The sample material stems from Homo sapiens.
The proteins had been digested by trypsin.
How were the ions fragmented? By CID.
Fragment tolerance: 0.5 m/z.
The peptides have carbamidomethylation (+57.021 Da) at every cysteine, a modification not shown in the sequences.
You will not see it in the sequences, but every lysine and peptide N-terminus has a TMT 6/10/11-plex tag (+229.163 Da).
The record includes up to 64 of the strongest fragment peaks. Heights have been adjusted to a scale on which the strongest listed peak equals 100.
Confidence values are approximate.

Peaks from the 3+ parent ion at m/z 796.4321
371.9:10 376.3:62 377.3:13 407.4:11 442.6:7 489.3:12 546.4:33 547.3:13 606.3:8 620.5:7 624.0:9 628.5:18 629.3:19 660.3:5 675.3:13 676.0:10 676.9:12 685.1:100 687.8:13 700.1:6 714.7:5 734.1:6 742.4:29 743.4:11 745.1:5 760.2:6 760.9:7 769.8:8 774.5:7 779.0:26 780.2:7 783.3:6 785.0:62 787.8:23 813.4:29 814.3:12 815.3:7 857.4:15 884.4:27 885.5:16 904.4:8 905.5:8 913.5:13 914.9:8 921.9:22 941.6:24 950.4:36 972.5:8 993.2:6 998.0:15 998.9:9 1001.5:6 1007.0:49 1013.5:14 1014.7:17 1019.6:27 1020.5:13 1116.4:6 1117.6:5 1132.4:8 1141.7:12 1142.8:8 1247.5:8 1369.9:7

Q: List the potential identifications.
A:
- LASQIAAEQNLDNDEGLK (0.99)

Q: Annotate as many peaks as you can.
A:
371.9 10 ?
376.3 62 y(1)
377.3 13 y(1) iso1
407.4 11 b(6)++
442.6 7 ?
489.3 12 y(2)
546.4 33 y(3)
547.3 13 y(3) iso1
606.3 8 ?
620.5 7 ?
624.0 9 y(9)++
628.5 18 b(10)++
629.3 19 b(4)
660.3 5 ?
675.3 13 y(4)
676.0 10 b(11)-H2O++
676.9 12 ?
685.1 100 b(11)++
687.8 13 y(10)++
700.1 6 ?
714.7 5 ?
734.1 6 ?
742.4 29 b(5) or b(12)++
743.4 11 ?
745.1 5 ?
760.2 6 ?
760.9 7 ?
769.8 8 ?
774.5 7 ?
779.0 26 y(12)-H2O++
780.2 7 ?
783.3 6 ?
785.0 62 ?
787.8 23 y(12)++
813.4 29 b(6)
814.3 12 b(6) iso1
815.3 7 ?
857.4 15 b(14)++
884.4 27 b(7)
885.5 16 b(7) iso1
904.4 8 y(6)
905.5 8 ?
913.5 13 ?
914.9 8 ?
921.9 22 b(15)++
941.6 24 ?
950.4 36 b(16)++
972.5 8 ?
993.2 6 ?
998.0 15 ?
998.9 9 ?
1001.5 6 y(7)-H2O
1007.0 49 b(17)++
1013.5 14 b(8)
1014.7 17 ?
1019.6 27 y(7)
1020.5 13 y(7) iso1
1116.4 6 ?
1117.6 5 ?
1132.4 8 y(8)
1141.7 12 b(9)
1142.8 8 b(9) iso1
1247.5 8 ?
1369.9 7 ?

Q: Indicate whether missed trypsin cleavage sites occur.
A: The peptide contains none.

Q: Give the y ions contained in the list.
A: y1, y2, y3, y4, y6, y7, y8, y9, y10 and y12.